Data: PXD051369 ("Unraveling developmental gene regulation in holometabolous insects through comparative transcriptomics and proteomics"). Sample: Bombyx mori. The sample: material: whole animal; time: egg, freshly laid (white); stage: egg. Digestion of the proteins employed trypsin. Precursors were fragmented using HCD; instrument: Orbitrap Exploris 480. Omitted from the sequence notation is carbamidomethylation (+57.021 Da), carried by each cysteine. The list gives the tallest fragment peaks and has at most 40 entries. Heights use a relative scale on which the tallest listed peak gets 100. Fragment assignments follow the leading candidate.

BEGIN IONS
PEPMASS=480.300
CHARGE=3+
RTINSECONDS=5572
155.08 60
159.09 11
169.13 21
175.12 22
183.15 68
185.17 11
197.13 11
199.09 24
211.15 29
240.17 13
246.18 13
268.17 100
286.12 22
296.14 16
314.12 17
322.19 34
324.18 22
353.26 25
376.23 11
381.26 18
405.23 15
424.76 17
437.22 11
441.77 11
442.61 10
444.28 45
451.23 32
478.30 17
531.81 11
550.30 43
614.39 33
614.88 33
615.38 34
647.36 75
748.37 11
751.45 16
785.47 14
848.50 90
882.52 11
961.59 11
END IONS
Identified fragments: [(246.18, "y2+"), (444.28, "y4+"), (614.39, "y6+"), (751.45, "y7+"), (376.23, "y7++"), (848.50, "y8+"), (424.76, "y8++"), (961.59, "y9+"), (614.88, "y12++"), (442.61, "y13+++"), (211.15, "b2+"), (478.30, "b5+"), (882.52, "b9+"), (441.77, "b9++"), (183.15, "a2+"), (268.17, "internal PGI"), (405.23, "internal LPHG"), (615.38, "y12++ iso1")]
Proposed sequence: LPPGILPHGLPTVK
Confidence: 0.99
Alternative assignments: none found
Mods: none
Molecular formula: C69H115N17O16
Monoisotopic mass: 1437.8708 Da
Matched intensity: 52%
Cleavages seen: 9 of 13
From protein: Cytoplasmic dynein 1 intermediate chain (101741734, A0A8R2LX95)
Residues: 212-225
Organism: Bombyx mori
Observed mass: 1437.878 Da